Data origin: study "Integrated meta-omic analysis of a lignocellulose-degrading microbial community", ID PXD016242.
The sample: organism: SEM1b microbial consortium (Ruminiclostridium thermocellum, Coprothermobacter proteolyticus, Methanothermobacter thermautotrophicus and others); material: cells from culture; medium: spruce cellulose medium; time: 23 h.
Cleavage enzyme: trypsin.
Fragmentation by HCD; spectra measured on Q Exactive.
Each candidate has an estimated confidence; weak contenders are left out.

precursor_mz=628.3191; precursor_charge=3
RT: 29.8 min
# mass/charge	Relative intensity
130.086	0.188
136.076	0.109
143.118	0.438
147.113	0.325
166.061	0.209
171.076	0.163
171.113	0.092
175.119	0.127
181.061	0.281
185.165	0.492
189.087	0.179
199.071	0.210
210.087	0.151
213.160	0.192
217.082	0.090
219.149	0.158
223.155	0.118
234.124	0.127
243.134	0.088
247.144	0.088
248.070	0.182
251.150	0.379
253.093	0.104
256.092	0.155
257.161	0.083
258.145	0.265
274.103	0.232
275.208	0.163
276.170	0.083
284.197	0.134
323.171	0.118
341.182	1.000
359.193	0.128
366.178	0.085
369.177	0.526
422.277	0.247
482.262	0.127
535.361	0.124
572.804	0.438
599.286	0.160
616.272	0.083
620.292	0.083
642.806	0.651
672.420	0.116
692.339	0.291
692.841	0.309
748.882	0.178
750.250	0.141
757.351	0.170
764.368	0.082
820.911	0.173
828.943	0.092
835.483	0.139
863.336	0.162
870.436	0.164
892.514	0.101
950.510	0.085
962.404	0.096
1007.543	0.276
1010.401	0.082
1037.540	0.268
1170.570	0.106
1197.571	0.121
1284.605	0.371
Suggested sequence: ESGILVSC[+57.0215]SDYHIFKK (almost certain)
PTMs: carbamidomethylation on C8; Formula: C84H131N21O26S; Monoisotopic mass: 1881.9295 Da; Mass error: +3.2 ppm; Share of listed intensity explained: 45%; Cleavages seen: 14 of 15; Protein match: Pyruvate carboxyltransferase (Cthe_3157, A3DK73); Residues: 145-160; Taxon: Acetivibrio thermocellus
Ions assigned: 147.113 = y(1)+, 275.208 = y(2)+, 422.277 = y(3)+, 535.361 = y(4)+, 672.420 = y(5)+, 835.483 = y(6)+, 950.510 = y(7)+, 1037.540 = y(8)+, 1197.571 = y(9)+, 599.286 = y(9)++, 1284.605 = y(10)+, 642.806 = y(10)++, 692.339 = y(11)++, 748.882 = y(12)++, 217.082 = b(2)+, 274.103 = b(3)+, 130.086 = y(1)-NH3+, 199.071 = b(2)-H2O+, 256.092 = b(3)-H2O+, 369.177 = b(4)-H2O+, 482.262 = b(5)-H2O+, 189.087 = a(2)+, 258.145 = internal-SGI, 284.197 = internal-GIL, 136.076 = Y immonium, 692.841 = y(11)++ 13C